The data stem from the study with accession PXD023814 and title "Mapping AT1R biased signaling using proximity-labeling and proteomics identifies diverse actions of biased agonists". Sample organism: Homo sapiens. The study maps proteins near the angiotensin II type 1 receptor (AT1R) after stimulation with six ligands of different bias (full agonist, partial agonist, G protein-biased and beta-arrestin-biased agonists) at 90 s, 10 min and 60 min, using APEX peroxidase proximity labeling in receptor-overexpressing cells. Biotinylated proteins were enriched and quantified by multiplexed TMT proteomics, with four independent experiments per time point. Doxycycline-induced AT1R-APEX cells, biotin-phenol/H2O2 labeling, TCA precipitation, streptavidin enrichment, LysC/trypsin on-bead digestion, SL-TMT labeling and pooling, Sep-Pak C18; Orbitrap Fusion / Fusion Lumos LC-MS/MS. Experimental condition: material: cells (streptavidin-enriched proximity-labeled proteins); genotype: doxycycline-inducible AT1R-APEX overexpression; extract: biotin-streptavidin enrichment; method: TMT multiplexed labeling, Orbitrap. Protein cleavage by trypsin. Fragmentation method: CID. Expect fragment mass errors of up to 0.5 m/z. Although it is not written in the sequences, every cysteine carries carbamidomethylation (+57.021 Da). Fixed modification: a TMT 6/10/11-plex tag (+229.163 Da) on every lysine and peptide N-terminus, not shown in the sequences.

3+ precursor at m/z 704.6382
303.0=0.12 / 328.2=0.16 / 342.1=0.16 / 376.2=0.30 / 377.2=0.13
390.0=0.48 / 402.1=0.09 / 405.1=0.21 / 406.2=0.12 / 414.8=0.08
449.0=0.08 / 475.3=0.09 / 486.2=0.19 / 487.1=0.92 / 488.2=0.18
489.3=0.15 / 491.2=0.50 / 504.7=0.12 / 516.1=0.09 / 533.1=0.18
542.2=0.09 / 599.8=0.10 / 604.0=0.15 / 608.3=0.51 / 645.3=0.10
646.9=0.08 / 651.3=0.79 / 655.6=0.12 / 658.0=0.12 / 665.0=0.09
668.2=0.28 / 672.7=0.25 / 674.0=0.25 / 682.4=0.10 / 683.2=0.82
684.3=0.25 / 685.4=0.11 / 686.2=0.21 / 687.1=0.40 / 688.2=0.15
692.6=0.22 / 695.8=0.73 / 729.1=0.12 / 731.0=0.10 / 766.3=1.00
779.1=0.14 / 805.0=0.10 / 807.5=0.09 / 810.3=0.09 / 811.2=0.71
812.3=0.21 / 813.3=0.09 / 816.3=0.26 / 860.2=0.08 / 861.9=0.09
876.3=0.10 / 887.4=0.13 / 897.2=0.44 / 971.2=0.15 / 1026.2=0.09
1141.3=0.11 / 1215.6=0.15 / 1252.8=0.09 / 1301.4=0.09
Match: EQPVQCDEMDCTSQR
Posterior probability: 99%
Mods: only the fixed ones
Elemental formula: C79[13C]4H135N24[15N]O33S3
Calculated mass: 2110.8921 Da
Error: +0.3 ppm
Explained intensity: 53%
Cleavages seen: 10 of 14
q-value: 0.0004
Source protein: Terminal uridylyltransferase 4 (TUT4, Q5TAX3)
Organism: Homo sapiens
Measured neutral mass: 2110.893 Da
Order taken from the database: E1-Q2, P3-V4, D10-C11, Q14-R15
Ion assignments: 303.0 y2, 390.0 y3, 449.0 y7++, 487.1 b2, 488.2 b2 13C, 491.2 y4, 608.3 b8++, 651.3 y5 or y10++, 674.0 b9++, 683.2 b4, 684.3 b4 13C, 766.3 y6, 811.2 b11++ or b5, 861.9 b12++, 897.2 y7, 971.2 b6, 1026.2 y8, 1141.3 y9, 1215.6 b8, 1301.4 y10